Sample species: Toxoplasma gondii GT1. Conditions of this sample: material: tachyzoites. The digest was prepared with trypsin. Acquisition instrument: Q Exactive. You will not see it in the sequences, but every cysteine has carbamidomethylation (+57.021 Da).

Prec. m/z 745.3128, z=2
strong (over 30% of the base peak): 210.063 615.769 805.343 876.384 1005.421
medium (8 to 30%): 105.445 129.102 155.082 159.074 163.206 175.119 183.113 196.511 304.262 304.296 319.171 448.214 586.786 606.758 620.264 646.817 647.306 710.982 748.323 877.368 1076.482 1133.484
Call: GDSPGAEAGGAGDEGSR
Chance of being right: 99%
Modifications: none | Formula: C56H88N20O28 | Theoretical neutral mass: 1488.6077 Da | Precursor mass error: +2.3 ppm | Organism: Toxoplasma gondii | Residues the ladder does not order: G1-S3, G5-A6, G10-A11, G12-D13, G15-S16
What each peak is: 155.082 [int PG]; 175.119 [y(1)]; 319.171 [y(3)]; 448.214 [y(4)]; 615.769 [y(14)++]; 620.264 [y(6)]; 748.323 [y(8)]; 805.343 [y(9)]; 876.384 [y(10)]; 1005.421 [y(11)]; 1133.484 [y(13)]